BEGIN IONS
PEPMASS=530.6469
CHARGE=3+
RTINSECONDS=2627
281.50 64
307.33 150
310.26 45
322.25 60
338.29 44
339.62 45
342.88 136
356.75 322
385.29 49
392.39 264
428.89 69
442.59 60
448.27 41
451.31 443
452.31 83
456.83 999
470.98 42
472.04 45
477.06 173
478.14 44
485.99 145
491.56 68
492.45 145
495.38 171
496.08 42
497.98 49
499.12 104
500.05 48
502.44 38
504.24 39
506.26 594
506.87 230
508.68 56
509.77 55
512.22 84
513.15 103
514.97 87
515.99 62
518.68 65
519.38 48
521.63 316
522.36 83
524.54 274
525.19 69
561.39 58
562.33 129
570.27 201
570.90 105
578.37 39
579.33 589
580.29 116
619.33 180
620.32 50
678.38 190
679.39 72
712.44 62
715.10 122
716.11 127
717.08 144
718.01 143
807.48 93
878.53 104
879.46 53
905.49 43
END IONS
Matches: {"[TMTpro]-GHNVAEVQK[TMTpro]": "high"}
Modifications: a TMTpro tag on the N-terminus and a TMTpro tag on K9
Formula: C57[13C]14H118N16[15N]4O20
Bond coverage: 7 of 8
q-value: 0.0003
Protein: Slit homolog 2 protein (SLIT2, O94813)
Position in protein: 244-252
Protein's organism: Homo sapiens
Peak assignments:
451.31 y1
579.33 y2
678.38 y3
807.48 y4
878.53 y5
499.12 b2
307.33 b3++
712.44 b4
356.75 b4++
392.39 b5++
456.83 b6++
506.26 b7++
570.27 b8++
562.33 y2-NH3
452.31 y1 iso1
500.05 b2 iso1
580.29 y2 iso1
679.39 y3 iso1
879.46 y5 iso1

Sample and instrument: Organism(s): Homo sapiens. Proteolysis: trypsin. Acquisition: CID on Q Exactive HF. MS2 resolution: low (0.5 m/z tolerance).